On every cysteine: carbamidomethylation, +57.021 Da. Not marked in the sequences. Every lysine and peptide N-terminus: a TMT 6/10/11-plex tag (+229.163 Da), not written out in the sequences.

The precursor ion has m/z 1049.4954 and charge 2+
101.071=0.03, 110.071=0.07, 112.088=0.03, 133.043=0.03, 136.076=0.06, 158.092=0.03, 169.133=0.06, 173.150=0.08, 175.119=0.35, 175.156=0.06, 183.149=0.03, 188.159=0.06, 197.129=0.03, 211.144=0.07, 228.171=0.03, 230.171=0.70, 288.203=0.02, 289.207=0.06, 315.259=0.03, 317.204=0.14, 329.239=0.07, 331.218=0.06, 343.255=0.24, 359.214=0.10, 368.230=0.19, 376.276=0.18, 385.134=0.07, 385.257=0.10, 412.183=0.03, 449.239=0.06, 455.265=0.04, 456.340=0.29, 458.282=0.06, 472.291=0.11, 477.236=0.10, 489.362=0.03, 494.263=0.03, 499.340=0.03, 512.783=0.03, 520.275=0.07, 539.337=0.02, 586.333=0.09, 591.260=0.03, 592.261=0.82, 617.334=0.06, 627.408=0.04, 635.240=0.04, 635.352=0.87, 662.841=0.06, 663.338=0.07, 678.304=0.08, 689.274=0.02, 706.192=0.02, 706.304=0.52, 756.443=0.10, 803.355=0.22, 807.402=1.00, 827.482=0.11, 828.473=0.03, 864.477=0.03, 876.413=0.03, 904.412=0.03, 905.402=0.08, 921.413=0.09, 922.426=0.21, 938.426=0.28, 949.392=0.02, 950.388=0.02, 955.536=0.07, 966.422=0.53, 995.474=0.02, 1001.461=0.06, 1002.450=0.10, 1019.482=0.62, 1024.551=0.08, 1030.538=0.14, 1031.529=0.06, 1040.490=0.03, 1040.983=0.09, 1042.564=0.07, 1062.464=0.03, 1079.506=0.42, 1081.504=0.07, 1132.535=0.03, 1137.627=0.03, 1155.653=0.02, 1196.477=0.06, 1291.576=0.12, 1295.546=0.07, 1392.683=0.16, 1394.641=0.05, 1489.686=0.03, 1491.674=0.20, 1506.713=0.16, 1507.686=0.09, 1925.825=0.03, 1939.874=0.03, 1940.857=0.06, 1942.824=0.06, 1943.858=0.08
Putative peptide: SCDNPYIPN[Deamidated]GDYSPLR
Estimated probability: 99%
Other possibilities: none in contention
Mods: deamidation on N9; Chemical formula: C88[13C]4H137N22[15N]O31S; Error: +4.1 ppm; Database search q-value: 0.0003; From protein: Complement factor H (CFH, P08603); Protein's organism: Homo sapiens; Neutral mass: 2096.976 Da
What each peak is:
y1: 175.119
y2: 288.203
y3: 385.257
y4: 472.291
y5: 635.352
y7: 807.402
y8: 922.426
y9: 1019.482
y12: 1392.683
y13: 1506.713
b1: 317.204
b2: 477.236
b3: 592.261
b4: 706.304
b5: 803.355
b6: 966.422
b7: 1079.506
b9: 1291.576
y1-NH3: 158.092
y3-NH3: 368.230
y4-NH3: 455.265
y8-H2O: 904.412
y8-NH3: 905.402
y9-NH3: 1002.450
b4-NH3: 689.274
b6-NH3: 949.392
a1: 289.207
a2: 449.239
a6: 938.426
precursor-H2O++: 1040.490
precursor-NH3++: 1040.983
int IP-CO: 183.149
int IP: 211.144
int PN[Deamidated]GD: 385.134
R-NH3 immonium: 112.088
C(cam) immonium: 133.043
Y immonium: 136.076
tag ion: 230.171
b6-NH3 isotope: 950.388

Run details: The material is from Homo sapiens. Enzyme: trypsin. Mass spectrometer Q Exactive, fragmentation HCD.